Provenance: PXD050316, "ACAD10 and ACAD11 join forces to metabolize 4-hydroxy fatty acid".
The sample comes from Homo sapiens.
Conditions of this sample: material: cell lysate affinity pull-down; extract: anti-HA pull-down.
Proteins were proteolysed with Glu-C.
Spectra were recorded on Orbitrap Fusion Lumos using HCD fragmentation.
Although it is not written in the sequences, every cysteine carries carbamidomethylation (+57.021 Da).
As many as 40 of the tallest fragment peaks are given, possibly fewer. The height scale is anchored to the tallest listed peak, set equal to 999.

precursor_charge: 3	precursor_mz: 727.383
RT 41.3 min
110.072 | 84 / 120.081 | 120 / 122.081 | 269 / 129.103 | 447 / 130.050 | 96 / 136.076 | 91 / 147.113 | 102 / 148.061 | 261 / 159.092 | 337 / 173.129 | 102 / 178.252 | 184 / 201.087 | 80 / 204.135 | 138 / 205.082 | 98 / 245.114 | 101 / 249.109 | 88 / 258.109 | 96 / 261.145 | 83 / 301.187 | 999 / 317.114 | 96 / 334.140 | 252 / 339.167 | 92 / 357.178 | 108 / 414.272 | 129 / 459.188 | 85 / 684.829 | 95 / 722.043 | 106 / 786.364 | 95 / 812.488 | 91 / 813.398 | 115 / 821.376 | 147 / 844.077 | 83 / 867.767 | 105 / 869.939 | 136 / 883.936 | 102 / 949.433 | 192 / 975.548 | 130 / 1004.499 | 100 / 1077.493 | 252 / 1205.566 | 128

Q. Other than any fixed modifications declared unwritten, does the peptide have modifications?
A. None.

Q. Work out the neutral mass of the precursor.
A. 2179.127 Da, obtained as 3 × (m/z − 1.00728).

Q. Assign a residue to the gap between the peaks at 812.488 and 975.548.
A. For a gap of 163.060, the match is tyrosine (Y), with residue mass 163.063.

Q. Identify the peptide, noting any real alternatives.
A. EAMRWFQQKYDGIILPGK - 99%

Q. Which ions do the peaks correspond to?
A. 147.113 y1 | 204.135 y2 | 301.187 y3 | 414.272 y4 | 812.488 y8 | 975.548 y9 | 201.087 b2 | 821.376 b6 | 949.433 b7 | 1077.493 b8 | 684.829 b10^2+ | 883.936 b14^2+ | 129.103 y1-H2O | 120.081 immonium F | 136.076 immonium Y | 159.092 immonium W

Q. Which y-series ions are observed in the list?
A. y1, y2, y3, y4, y8 and y9.

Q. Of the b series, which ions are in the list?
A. b2, b6, b7, b8, b10 and b14.

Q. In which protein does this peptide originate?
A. Large ribosomal subunit protein uL5 (RPL11, P62913), residues 161 to 178.

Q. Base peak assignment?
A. The ion y3 gives the peak at m/z 301.187; it corresponds to the last 3 residues (PGK), charge 1+.